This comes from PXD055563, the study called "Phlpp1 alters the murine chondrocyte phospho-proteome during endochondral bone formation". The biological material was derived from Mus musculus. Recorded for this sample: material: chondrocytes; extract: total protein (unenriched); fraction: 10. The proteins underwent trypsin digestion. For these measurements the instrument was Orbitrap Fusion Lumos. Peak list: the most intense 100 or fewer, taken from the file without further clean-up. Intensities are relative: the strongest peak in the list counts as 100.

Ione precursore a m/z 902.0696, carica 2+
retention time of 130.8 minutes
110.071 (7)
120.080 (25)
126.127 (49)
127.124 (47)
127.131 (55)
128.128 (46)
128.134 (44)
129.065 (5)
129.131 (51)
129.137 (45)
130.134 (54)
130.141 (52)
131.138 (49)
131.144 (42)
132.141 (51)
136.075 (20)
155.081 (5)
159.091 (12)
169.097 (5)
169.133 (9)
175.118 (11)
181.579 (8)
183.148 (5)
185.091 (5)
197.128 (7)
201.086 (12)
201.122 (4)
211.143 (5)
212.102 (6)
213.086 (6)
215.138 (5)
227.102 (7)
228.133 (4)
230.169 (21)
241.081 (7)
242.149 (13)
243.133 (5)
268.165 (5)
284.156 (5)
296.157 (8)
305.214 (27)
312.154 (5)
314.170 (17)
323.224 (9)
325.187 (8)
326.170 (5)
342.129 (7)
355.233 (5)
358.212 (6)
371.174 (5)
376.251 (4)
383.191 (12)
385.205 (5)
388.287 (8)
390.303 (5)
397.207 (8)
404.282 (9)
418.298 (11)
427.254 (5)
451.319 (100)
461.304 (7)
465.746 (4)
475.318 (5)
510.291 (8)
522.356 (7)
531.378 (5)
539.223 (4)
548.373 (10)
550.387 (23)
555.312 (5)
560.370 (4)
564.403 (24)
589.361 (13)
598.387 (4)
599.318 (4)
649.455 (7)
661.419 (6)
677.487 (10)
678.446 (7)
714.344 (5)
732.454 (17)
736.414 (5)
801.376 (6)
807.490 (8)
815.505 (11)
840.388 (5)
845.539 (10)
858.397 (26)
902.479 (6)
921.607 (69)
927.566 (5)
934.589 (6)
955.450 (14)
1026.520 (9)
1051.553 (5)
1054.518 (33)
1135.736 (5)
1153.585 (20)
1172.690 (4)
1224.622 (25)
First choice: EALLQITIPFLLK[TMTpro]
Confidence: 0.99
Modified residues: a TMTpro tag on K13
Chemical formula: C81[13C]7H148N16[15N]2O21
Cleavages seen: 9 of 12
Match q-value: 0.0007
Source protein: Protein Niban 2 (Niban2, Q8R1F1)
Position in protein: 494-506
Taxon: Mus musculus
Observed mass: 1802.125 Da
Fragment assignments: 451.319: y1, 921.607: y5, 127.131: tag reporter, 130.134: tag reporter, 130.141: tag reporter, 129.131: tag reporter, 132.141: tag reporter, 126.127: tag reporter, 131.138: tag reporter, 127.124: tag reporter, 128.128: tag reporter, 129.137: tag reporter, 128.134: tag reporter, 131.144: tag reporter, 305.214: tag ion, 120.080: imm F, 564.403: y2, 314.170: b3, 201.086: b2, 677.487: y3, 296.157: b3-H2O, 358.212: int. IPF, 355.233: int. LLQ, 1135.736: y7, 555.312: b5, 427.254: b4